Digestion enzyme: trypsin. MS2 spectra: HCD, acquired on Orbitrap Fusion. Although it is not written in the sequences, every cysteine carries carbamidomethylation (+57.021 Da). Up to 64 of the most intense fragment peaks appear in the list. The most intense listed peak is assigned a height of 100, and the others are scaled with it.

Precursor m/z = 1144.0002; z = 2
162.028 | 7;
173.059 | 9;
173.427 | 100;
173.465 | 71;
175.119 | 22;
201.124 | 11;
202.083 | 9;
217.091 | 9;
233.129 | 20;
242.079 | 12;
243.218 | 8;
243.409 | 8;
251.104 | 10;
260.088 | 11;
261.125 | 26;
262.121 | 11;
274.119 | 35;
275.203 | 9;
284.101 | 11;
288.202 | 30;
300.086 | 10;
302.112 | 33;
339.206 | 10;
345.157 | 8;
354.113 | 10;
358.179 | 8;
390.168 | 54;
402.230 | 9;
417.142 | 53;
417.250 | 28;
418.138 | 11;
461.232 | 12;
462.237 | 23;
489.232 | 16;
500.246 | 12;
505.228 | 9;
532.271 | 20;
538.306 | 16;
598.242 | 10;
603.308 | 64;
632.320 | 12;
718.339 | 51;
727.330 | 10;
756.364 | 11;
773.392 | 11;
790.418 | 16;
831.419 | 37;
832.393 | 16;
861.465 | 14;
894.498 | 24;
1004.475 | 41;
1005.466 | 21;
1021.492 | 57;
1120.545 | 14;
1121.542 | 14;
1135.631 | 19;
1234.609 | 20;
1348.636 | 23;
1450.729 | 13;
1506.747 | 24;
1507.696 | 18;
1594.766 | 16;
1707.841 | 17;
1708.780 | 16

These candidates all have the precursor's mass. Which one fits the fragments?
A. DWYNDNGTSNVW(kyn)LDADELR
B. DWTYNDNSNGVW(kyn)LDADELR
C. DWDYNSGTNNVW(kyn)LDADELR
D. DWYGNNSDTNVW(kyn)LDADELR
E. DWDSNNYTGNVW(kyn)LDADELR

Result: C, DWDYNSGTNNVW(kyn)LDADELR. Matched b and y fragment ions: 12 for A, 10 for B, 14 for C, 11 for D and 12 for E.

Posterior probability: 90%
Peak annotations: 175.12 is y1+; 288.20 is y2+; 417.25 is y3+; 532.27 is y4+; 603.31 is y5+; 718.34 is y6+; 831.42 is y7+; 1021.49 is y8+; 1120.55 is y9+; 1234.61 is y10+; 1348.64 is y11+; 1506.75 is y13+; 302.11 is b2+; 417.14 is b3+; 1004.48 is y8-NH3+; 284.10 is b2-H2O+; 274.12 is a2+; 202.08 is internal NS; 1121.54 is y9+ M+1